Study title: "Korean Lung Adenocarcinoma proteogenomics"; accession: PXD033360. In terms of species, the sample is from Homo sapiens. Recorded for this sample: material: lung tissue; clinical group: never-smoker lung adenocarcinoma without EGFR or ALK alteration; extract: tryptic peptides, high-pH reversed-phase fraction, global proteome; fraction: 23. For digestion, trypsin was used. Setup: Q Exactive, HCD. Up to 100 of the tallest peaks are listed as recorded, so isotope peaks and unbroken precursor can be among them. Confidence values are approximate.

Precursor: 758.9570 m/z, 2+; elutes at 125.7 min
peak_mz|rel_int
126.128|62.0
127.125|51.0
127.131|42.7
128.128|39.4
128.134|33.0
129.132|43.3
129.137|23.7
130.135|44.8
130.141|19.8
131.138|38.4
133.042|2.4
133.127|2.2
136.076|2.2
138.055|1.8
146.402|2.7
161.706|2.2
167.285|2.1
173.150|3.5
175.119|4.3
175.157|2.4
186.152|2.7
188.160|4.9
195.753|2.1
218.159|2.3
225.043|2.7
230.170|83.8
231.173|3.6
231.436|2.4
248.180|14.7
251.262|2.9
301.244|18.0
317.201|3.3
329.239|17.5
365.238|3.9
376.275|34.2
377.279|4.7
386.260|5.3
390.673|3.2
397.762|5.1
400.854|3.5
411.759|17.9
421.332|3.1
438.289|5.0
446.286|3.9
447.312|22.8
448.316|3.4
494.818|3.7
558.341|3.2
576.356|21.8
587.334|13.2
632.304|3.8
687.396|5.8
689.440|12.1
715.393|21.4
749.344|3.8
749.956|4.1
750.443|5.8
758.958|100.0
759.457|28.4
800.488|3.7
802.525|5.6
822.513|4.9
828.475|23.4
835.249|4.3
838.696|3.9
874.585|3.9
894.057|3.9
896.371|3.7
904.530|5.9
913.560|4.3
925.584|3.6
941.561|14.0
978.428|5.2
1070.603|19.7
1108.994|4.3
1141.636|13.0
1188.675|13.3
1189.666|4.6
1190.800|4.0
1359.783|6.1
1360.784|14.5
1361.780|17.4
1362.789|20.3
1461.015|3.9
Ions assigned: 758.96 is precursor^2+, 230.17 is whole tag, 126.13 is tag reporter, 127.13 is tag reporter, 130.14 is tag reporter, 129.13 is tag reporter, 127.13 is tag reporter, 128.13 is tag reporter, 131.14 is tag reporter, 376.28 is y1, 128.13 is tag reporter, 759.46 is precursor^2+ 13C, 129.14 is tag reporter, 828.48 is b6, 447.31 is y2, 576.36 is y3, 715.39 is b5, 130.14 is tag reporter, 1070.60 is b8, 301.24 is a1, 329.24 is b1, 941.56 is b7, 1188.68 is y9, 587.33 is b4, 1141.64 is b9, 689.44 is y4, 687.40 is a5, 750.44 is precursor-NH3^2+, 802.53 is y5, 386.26 is b2, 377.28 is y1 13C, 913.56 is y6-NH3, 749.96 is precursor-H2O^2+, 800.49 is a6, 231.17 is whole tag 13C, 448.32 is y2 13C, 558.34 is y3-H2O
First choice: [+229.1629]-VGSNQLIEAK[+229.1629] - 0.99
Protein match: Septin-2 (SEPTIN2, Q15019)